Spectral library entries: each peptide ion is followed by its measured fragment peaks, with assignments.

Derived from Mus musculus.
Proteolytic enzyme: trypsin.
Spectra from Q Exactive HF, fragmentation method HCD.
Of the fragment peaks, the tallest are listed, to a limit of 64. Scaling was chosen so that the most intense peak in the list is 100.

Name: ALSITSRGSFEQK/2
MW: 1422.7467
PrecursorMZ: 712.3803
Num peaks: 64
101.071 48 imm(Q)
105.066 18
129.066 43
129.102 33 y1-18
130.086 19 y1-17
147.113 38 y1
157.134 54 a2
171.076 10
173.129 9
181.061 9
185.128 31 b2
198.087 21
215.114 16
216.098 55
217.207 24
240.135 11
254.149 15 b3-18
257.160 35 y2-18
258.144 53 y2-17
272.160 26 b3
275.171 37 y2
287.135 8
326.145 14
620.320 27 y11^2
634.662 8
634.988 11
666.344 15
674.851 13
695.349 13
703.372 17 precursor-18^2
703.871 19 precursor-17^2
710.367 15
723.862 40
759.378 39
766.912 21
796.895 22
814.892 9
815.397 14
823.410 12
832.421 40
852.434 15
860.943 100
866.924 9
867.420 11
887.457 11
887.948 14
896.460 94
930.952 23
931.457 30
938.464 10 y8
951.978 17
960.496 12
965.460 9
995.498 8
1004.006 17
1020.547 9 b10
1021.522 9
1022.489 12 y9-17
1039.515 27 y9
1121.598 11 a11
1149.589 44 b11
1222.615 9 y11-17
1239.629 28 y11
1277.650 16 b12
Confidence in the match: 99%

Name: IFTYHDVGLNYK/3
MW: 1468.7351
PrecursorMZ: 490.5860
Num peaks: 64
101.071 3
103.055 2
104.053 3
110.072 17 imm(H)
120.081 100 imm(F)
127.050 4
129.102 12 y1-18
130.086 9 y1-17
136.076 20 imm(Y)
145.060 2
147.113 16 y1
173.056 3
173.128 5
176.107 2
201.124 3
217.023 7
217.136 4
219.149 4
221.128 3 FT-28 internal
228.134 3 LN internal
233.165 12 a2
235.107 2
237.123 7
245.132 2
249.123 2 FT internal
253.093 4 HD internal
262.139 7
301.128 2 YH internal
310.176 7 y2
320.125 3
330.653 8
377.167 6
391.161 2
399.166 5
402.175 3 TYH internal
404.187 3
409.174 2
424.221 4 y3
473.243 20 y8^2
506.736 4
507.227 2
514.192 4
515.740 4
517.203 2 TYHD internal
535.326 3
554.776 5 y9^2
556.271 3
563.245 8
565.273 7
577.820 2
594.326 6 y5
605.297 5 y10^2
638.808 5
660.298 22
664.264 2
669.832 3 y11-18^2
678.835 6 y11^2
693.393 5 y6
807.361 2
808.418 12 y7
884.377 2
902.411 3
945.478 7 y8
1030.473 3
Confidence in the match: 99%